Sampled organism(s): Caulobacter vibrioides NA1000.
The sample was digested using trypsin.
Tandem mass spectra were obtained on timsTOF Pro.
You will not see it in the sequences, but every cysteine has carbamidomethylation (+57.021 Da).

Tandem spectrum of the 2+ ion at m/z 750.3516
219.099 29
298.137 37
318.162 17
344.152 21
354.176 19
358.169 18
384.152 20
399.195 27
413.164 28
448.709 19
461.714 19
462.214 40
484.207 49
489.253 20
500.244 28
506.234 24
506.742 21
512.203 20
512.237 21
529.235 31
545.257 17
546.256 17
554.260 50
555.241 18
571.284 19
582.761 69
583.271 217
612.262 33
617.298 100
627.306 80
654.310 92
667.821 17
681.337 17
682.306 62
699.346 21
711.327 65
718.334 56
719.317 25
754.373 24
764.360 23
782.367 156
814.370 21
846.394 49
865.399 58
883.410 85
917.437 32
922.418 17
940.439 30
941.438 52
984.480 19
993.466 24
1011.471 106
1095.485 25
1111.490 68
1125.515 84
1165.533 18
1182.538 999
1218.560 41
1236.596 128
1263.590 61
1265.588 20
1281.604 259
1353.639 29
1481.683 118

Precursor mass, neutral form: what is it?
Mass (neutral) 1498.689 Da, computed as (m/z − 1.00728) × 2.

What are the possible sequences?
APEADVAGATGANGVAE (99%)

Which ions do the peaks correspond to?
219.099 = y2 | 298.137 = b3 | 318.162 = y3 | 413.164 = int PEAD | 484.207 = b5 | 512.237 = int PEADV | 583.271 = b6 | 617.298 = y7 | 654.310 = b7 | 711.327 = b8 | 718.334 = y8 | 754.373 = a9 | 764.360 = b9-H2O | 782.367 = b9 | 846.394 = y10 | 865.399 = b10-H2O | 883.410 = b10 | 917.437 = y11 | 922.418 = b11-H2O | 940.439 = b11 | 993.466 = b12-H2O | 1011.471 = b12 | 1125.515 = b13 | 1165.533 = b14-NH3 | 1182.538 = b14 | 1263.590 = b15-H2O | 1281.604 = b15

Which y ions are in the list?
y2, y3, y7, y8, y10 and y11.

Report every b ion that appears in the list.
b3, b5, b6, b7, b8, b9, b10, b11, b12, b13, b14 and b15.